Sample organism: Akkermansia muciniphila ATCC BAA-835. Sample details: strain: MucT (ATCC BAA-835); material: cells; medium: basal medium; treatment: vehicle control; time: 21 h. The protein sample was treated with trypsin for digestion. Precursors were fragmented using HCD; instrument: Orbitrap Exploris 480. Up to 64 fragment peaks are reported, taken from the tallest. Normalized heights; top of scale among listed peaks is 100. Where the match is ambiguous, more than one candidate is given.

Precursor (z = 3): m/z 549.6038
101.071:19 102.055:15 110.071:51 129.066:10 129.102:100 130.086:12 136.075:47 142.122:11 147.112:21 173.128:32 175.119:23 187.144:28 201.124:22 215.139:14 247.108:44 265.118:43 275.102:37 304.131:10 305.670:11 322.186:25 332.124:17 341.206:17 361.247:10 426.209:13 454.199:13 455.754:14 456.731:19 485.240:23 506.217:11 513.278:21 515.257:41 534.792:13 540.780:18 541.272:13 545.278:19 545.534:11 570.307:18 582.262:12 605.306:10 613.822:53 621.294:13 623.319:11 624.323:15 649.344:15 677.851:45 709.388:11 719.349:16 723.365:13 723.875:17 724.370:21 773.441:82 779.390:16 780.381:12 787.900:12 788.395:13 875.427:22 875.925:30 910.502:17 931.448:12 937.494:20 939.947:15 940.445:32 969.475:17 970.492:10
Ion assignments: 147.112 is y1, 361.247 is y3, 773.441 is y7, 910.502 is y8, 455.754 is y8^2+, 534.792 is y10^2+, 570.307 is y11^2+, 613.822 is y12^2+, 649.344 is y13^2+, 677.851 is y14^2+, 129.102 is y1-H2O, 130.086 is y1-NH3, 605.306 is y12-NH3^2+, 275.102 is b2-H2O, 332.124 is b3-H2O, 102.055 is a1, 265.118 is a2, 110.071 is Imm-H, 136.075 is Imm-Y
Top hit: EYGASASAHPVTDTLK
Reliability: 99%
PTMs: none
Error: -3.2 ppm
Matched intensity: 43%
Backbone bonds with an ion: 9 of 15
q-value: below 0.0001
From protein: 2-C-methyl-D-erythritol 4-phosphate cytidylyltransferase (Amuc_0068, B2ULC4)
Location: 122-137
Precursor neutral mass: 1645.790 Da
Residues the ladder does not order: E1-Y2, S7-A8, P10-D13, T14-L15